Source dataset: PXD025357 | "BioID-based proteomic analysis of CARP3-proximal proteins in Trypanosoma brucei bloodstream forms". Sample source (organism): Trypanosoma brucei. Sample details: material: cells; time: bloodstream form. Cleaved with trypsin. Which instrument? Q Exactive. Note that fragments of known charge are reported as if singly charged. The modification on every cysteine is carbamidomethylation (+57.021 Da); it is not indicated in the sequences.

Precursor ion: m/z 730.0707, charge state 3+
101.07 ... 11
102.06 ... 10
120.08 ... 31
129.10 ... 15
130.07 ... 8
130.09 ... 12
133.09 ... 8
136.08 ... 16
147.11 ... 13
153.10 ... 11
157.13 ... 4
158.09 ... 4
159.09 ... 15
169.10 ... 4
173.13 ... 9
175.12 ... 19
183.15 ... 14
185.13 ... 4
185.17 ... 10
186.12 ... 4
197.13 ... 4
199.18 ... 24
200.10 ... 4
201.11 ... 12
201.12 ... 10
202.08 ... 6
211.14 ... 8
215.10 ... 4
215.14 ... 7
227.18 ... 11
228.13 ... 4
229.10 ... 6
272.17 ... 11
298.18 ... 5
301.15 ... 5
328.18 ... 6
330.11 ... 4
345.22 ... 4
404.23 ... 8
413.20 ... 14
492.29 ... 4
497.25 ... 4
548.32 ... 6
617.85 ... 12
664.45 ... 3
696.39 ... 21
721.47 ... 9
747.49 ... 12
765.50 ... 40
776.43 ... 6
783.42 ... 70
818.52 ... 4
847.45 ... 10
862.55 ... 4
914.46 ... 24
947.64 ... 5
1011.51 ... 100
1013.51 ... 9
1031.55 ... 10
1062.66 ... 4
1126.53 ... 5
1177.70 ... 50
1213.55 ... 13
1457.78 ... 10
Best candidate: LLARPLTPLSDPMSGFFGLR, very high
Theoretical neutral mass: 2187.1874 Da; Explained intensity: 65%; Bonds covered: 12 of 19; Taxon: Trypanosoma brucei; Order not shown by the fragments: A3-L6, L9-S10, G15-F16, G18-L19
Interpreted peaks:
101.07 ... 11 (?)
102.06 ... 10 (?)
120.08 ... 31 (imm(F))
129.10 ... 15 (?)
130.07 ... 8 (?)
130.09 ... 12 (?)
133.09 ... 8 (?)
136.08 ... 16 (?)
147.11 ... 13 (?)
153.10 ... 11 (?)
157.13 ... 4 (LA-CO internal)
158.09 ... 4 (y1-NH3)
159.09 ... 15 (?)
169.10 ... 4 (?)
173.13 ... 9 (LS-CO internal)
175.12 ... 19 (y1)
183.15 ... 14 (PL-CO internal)
185.13 ... 4 (LA internal)
185.17 ... 10 (?)
186.12 ... 4 (?)
197.13 ... 4 (LT-H2O internal)
199.18 ... 24 (a2)
200.10 ... 4 (?)
201.11 ... 12 (PM-CO internal)
201.12 ... 10 (LS internal)
202.08 ... 6 (?)
211.14 ... 8 (PL internal)
215.10 ... 4 (?)
215.14 ... 7 (LT internal)
227.18 ... 11 (b2)
228.13 ... 4 (?)
229.10 ... 6 (PM internal)
272.17 ... 11 (?)
298.18 ... 5 (PLS internal)
301.15 ... 5 (?)
328.18 ... 6 (?)
330.11 ... 4 (?)
345.22 ... 4 (y3)
404.23 ... 8 (?)
413.20 ... 14 (PLSD internal)
492.29 ... 4 (y4)
497.25 ... 4 (y9-H2O²⁺)
548.32 ... 6 (?)
617.85 ... 12 (?)
664.45 ... 3 (b6)
696.39 ... 21 (y6)
721.47 ... 9 (?)
747.49 ... 12 (b7-H2O)
765.50 ... 40 (b7)
776.43 ... 6 (?)
783.42 ... 70 (y7)
818.52 ... 4 (?)
847.45 ... 10 (?)
862.55 ... 4 (b8)
914.46 ... 24 (y8)
947.64 ... 5 (?)
1011.51 ... 100 (y9)
1013.51 ... 9 (?)
1031.55 ... 10 (?)
1062.66 ... 4 (b10)
1126.53 ... 5 (y10)
1177.70 ... 50 (b11)
1213.55 ... 13 (?)
1457.78 ... 10 (?)